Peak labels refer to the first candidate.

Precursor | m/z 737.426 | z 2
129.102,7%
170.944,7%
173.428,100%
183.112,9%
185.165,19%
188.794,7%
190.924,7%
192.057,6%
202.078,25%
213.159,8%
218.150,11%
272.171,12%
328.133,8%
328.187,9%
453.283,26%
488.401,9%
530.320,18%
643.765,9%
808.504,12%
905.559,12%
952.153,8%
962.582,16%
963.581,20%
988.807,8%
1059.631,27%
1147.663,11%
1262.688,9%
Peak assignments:
272.171  y2
808.504  y7
905.559  y8
453.283  y8^2
962.582  y9
1059.631  y10
530.320  y10^2
213.159  b2
328.187  b3
185.165  a2
Rank 1: VLDSPGPPVNLIPR, 0.99
Mods: none
Molecular formula: C67H112N18O19
Bond coverage: 7 of 13
Taxon: Salmo salar
Observed mass: 1472.837 Da
Stretches of unproven order: V1-L2, P8-I12, P13-R14

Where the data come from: Foodcrust extracted in 6 M GuHCl, reduced/alkylated (TCEP/CAA), SP3 bead clean-up, trypsin digestion, C18 ZipTip desalting; nanoLC C18 on Orbitrap Fusion, positive mode DDA top12, HCD. The enzyme used for digestion was trypsin. These are HCD spectra acquired on Orbitrap Fusion.